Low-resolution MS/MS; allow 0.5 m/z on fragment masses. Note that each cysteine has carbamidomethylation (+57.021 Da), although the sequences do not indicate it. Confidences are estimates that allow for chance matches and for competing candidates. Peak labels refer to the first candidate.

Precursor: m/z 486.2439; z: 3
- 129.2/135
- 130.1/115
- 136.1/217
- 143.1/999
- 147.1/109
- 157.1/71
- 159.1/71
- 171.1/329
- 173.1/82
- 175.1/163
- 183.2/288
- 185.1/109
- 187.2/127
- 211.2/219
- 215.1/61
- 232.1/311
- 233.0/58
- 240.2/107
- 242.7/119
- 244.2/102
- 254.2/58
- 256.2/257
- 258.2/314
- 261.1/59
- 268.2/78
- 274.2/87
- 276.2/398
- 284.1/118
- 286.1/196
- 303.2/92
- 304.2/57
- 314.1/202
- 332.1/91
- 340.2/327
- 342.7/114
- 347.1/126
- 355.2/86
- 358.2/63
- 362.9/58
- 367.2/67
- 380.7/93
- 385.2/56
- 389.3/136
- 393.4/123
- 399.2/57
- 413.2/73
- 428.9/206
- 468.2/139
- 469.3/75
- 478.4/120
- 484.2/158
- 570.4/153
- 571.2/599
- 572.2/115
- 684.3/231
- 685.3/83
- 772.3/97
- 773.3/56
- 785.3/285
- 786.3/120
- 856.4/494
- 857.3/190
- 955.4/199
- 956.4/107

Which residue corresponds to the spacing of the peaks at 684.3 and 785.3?
The match is threonine (T): gap 101.0, residue mass 101.0.

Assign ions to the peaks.
147.1 y_1 +K
314.1 y_2 +S[Phospho]
571.2 y_4 +KE
684.3 y_5 +I
342.7 y_5^2+
785.3 y_6 +T
393.4 y_6^2+
856.4 y_7 +A
428.9 y_7^2+
173.1 a_2 or y_3-H3PO4^2+
286.1 y_4^2+ or y_7^3+
685.3 y_5 isotope
786.3 y_6 isotope
857.3 y_7 isotope

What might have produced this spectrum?
AESISLATIKES[Phospho]K, strong

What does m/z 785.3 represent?
The identity of the m/z 785.3 peak is y_6: the last 6 residues (TIKESK), charge 1+.

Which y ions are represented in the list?
y1, y2, y4, y5, y6 and y7.